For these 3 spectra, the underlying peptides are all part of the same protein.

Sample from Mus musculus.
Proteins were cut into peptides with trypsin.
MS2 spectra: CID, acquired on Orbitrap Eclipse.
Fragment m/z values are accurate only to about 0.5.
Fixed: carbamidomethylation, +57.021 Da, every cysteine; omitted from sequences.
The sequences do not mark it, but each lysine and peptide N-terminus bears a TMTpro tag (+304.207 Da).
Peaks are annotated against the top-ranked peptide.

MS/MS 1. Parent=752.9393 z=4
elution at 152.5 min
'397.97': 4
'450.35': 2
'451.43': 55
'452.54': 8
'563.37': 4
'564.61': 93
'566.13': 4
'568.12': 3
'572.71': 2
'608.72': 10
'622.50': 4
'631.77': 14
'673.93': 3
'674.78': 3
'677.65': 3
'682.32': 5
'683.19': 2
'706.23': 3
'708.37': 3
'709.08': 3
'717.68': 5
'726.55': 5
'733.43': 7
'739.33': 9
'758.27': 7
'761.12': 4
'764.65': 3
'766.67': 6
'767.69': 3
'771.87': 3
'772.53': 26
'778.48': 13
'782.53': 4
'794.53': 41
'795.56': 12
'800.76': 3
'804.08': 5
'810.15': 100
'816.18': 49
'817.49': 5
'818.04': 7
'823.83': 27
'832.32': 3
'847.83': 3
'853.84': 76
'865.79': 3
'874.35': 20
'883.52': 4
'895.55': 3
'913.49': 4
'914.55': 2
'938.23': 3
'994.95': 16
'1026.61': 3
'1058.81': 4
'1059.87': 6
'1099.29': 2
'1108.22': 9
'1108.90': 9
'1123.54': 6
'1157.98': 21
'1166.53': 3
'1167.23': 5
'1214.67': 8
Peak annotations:
451.43 → y1
564.61 → y2
677.65 → y3
764.65 → y4
739.33 → y10++
832.32 → y12++
1108.22 → y18++
794.53 → b4
608.72 → b9++
823.83 → b13++
874.35 → b14++
994.95 → b16++
1157.98 → b19-H2O++
631.77 → b3 or y8++
452.54 → y1 iso1
795.56 → b4 iso1
Suggested sequence: VQVYPPVGAMSVLTQLQESLLK
Estimated confidence: near certain, 99%

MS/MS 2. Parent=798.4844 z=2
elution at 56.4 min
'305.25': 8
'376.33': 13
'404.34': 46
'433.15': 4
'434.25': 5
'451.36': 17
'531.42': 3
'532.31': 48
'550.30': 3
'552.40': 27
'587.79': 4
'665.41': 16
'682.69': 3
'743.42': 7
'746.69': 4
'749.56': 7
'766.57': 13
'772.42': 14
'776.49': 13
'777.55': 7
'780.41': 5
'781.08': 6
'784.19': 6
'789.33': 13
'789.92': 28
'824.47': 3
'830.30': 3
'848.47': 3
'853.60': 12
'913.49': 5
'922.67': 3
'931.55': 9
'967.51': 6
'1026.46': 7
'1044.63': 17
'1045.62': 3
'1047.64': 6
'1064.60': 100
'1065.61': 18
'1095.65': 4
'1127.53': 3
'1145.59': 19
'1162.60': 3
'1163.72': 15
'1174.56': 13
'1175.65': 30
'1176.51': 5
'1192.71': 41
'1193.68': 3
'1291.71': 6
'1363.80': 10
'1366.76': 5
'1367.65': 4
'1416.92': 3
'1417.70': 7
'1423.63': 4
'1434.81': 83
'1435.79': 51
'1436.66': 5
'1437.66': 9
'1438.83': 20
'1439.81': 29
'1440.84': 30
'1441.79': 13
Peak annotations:
451.36 → y1
552.40 → y2
665.41 → y3
766.57 → y4
853.60 → y5
967.51 → y6
1064.60 → y7
1192.71 → y8
404.34 → b1
532.31 → b2
743.42 → b4
931.55 → b6
1044.63 → b7
1145.59 → b8
434.25 → y1-NH3
749.56 → y4-NH3
1047.64 → y7-NH3
1175.65 → y8-NH3
913.49 → b6-H2O
376.33 → a1
789.33 → parent-H2O++
1045.62 → b7 iso1
1065.61 → y7 iso1
1176.51 → y8-NH3 iso1
1193.68 → y8 iso1
Suggested sequence: VQPNSTLTK
Estimated confidence: near certain, 99%

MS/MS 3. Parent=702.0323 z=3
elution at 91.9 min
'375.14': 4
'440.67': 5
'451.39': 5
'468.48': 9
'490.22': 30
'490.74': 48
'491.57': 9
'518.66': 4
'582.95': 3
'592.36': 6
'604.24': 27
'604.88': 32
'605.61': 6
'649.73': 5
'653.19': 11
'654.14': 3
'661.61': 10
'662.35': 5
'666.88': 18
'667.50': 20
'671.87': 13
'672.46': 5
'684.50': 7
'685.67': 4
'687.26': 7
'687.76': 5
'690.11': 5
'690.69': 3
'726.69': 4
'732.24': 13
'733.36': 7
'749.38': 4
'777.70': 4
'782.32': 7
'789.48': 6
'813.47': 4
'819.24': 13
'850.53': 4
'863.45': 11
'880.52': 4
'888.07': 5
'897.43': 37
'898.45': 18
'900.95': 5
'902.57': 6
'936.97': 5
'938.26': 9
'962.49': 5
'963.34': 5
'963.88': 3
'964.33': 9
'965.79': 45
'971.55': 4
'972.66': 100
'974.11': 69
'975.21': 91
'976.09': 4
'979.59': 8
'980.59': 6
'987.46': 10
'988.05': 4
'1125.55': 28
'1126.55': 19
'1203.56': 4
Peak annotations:
749.38 → y6
880.52 → y7
979.59 → y8
490.74 → y8++
661.61 → y11++
819.24 → y14++
468.48 → b1
782.32 → b4
897.43 → b5
1125.55 → b7
965.79 → b14++
863.45 → y7-NH3
604.24 → y10++ or b8-H2O++
653.19 → b3 or y11-H2O++
898.45 → b5 iso1
1126.55 → b7 iso1
Suggested sequence: YGQEDIDVMGLTFRR
Estimated confidence: near certain, 99%

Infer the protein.
S-arrestin (Sag, P20443).

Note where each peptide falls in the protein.
YGQEDIDVMGLTFRR (68-82), VQVYPPVGAMSVLTQLQESLLK (89-110), VQPNSTLTK (269-277).

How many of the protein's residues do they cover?
The peptides cover 46 of the 403 residues, i.e. 11%.